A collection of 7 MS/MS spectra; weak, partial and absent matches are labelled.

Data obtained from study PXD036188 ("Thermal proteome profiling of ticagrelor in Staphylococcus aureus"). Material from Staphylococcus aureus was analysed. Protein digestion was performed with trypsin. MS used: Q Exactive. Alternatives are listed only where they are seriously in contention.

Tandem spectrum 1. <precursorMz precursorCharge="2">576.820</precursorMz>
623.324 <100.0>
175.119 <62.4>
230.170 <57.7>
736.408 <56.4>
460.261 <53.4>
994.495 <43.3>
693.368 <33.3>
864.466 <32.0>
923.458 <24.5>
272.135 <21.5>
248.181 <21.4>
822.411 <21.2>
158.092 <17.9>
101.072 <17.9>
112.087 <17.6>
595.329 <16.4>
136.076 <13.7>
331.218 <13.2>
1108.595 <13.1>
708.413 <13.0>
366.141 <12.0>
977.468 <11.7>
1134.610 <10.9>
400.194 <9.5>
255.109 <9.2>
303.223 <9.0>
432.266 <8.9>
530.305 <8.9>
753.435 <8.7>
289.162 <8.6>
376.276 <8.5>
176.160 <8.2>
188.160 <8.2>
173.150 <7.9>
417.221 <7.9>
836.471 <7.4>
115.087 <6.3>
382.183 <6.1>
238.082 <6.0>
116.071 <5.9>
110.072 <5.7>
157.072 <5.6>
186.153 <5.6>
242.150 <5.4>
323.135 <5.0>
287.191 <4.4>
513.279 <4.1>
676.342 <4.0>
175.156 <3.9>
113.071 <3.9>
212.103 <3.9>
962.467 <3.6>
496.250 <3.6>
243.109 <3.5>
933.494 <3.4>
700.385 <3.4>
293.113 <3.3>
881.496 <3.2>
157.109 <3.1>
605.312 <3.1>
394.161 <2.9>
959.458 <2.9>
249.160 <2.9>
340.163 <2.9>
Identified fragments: no assignments
Leading candidate: unassigned

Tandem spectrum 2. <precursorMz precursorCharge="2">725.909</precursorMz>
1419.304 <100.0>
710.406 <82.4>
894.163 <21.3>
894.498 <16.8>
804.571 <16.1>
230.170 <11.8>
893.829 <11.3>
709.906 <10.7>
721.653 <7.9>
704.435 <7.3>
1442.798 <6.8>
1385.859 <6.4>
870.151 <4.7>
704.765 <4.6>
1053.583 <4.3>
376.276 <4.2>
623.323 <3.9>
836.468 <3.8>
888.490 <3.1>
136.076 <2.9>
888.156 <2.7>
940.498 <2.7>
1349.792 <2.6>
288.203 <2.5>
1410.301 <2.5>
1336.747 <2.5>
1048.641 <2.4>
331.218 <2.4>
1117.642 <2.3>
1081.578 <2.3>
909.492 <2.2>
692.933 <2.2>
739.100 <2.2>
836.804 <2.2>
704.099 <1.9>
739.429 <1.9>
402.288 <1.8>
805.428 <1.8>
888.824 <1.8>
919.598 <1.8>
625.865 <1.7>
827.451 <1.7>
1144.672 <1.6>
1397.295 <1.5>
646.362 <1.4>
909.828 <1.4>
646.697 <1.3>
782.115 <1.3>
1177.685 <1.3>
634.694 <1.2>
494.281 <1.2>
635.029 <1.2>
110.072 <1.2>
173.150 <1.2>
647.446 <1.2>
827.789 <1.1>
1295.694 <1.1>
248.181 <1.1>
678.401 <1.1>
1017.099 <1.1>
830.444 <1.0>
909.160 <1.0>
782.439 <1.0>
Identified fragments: no assignments
Leading candidate: no peptide assigned

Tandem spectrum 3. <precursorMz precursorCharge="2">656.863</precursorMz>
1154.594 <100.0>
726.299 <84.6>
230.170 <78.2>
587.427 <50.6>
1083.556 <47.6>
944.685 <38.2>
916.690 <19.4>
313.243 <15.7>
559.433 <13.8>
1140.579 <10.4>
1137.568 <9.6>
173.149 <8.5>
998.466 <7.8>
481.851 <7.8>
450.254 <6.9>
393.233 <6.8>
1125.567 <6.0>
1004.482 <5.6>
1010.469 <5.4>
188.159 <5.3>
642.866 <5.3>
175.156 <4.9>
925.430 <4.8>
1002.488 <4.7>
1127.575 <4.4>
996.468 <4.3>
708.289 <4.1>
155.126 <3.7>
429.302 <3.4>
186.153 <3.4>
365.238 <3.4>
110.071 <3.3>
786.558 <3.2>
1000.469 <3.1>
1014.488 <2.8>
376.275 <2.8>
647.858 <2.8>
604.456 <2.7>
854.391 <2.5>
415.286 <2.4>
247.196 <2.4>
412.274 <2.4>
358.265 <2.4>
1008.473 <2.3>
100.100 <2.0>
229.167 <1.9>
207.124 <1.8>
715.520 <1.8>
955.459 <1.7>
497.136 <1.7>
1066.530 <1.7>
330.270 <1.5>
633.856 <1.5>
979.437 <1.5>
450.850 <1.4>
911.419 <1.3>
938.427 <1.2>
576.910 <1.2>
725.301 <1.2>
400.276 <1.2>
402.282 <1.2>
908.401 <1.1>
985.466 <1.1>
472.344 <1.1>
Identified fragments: no assignments
Leading candidate: unassigned

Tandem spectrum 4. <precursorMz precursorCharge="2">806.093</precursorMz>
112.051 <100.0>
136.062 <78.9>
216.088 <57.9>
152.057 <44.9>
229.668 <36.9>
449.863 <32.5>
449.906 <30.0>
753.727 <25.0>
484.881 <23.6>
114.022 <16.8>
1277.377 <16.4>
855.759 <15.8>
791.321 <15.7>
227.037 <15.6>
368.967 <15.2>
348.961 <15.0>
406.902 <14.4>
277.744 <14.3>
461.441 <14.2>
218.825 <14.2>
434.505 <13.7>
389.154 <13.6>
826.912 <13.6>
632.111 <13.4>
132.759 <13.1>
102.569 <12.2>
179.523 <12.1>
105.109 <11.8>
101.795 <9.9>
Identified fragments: no assignments
Leading candidate: none found

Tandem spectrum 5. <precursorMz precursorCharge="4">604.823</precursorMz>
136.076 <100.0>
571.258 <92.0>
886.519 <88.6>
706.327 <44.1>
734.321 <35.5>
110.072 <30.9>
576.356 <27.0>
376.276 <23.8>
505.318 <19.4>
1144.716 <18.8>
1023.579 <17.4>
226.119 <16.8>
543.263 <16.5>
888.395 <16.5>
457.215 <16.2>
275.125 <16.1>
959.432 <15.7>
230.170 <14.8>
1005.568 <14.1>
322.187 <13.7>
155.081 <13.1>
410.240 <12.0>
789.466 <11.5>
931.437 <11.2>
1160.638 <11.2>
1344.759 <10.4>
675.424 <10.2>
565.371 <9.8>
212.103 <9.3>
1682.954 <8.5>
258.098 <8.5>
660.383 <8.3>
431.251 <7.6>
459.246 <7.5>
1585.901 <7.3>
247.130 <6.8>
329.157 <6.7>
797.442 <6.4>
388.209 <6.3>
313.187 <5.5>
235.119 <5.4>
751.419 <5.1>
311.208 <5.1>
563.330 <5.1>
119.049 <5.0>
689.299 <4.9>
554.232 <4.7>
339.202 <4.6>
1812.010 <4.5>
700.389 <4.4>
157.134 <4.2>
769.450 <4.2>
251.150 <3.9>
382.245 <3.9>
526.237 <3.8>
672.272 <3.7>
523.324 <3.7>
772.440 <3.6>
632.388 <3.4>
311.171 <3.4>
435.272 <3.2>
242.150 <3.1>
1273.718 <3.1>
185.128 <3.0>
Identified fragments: no assignments
Leading candidate: none found

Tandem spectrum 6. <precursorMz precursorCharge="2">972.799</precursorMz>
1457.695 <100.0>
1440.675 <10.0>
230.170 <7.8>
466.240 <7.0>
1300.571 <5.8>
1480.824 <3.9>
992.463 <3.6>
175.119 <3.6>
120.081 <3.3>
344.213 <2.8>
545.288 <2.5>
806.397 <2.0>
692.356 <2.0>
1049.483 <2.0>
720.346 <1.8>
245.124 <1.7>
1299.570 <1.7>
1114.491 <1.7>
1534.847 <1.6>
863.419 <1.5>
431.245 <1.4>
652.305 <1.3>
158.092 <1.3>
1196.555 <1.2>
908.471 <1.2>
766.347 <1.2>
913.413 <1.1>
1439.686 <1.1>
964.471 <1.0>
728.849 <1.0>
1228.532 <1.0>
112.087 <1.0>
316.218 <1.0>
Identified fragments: no assignments
Leading candidate: unassigned

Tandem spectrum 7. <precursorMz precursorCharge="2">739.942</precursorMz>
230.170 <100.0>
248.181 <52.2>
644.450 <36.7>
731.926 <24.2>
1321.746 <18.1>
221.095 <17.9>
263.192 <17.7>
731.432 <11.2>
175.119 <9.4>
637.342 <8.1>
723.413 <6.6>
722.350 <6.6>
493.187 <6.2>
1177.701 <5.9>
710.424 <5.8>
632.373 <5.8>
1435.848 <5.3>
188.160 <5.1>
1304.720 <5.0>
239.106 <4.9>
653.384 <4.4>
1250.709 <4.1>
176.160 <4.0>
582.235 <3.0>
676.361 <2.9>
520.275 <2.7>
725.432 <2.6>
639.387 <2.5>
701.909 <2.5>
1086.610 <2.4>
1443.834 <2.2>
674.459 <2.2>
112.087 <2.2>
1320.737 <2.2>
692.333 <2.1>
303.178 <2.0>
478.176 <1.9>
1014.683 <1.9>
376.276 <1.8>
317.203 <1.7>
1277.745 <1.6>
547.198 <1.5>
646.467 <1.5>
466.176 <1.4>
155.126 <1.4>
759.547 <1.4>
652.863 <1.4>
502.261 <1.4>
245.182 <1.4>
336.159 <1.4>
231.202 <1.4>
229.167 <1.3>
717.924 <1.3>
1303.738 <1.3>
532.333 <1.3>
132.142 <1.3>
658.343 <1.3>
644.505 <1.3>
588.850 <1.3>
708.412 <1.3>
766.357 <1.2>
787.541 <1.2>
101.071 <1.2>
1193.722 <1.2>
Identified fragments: 175.12: y1, 303.18: y2, 692.33: y6, 317.20: b1, 674.46: b2, 787.54: b3, 588.85: b7++, 646.47: a2, 759.55: a3, 731.43: parent-NH3++, 101.07: immonium Q, 112.09: immonium R-NH3, 230.17: tag ion
Leading candidate: (+229.16)-SK(+229.16)ISSTNQR 35%; alternatively (+229.16)-SK(+229.16)IIQEM(+15.99)R 10%; alternatively anything else 55%
Another sequence also explains some of the peaks.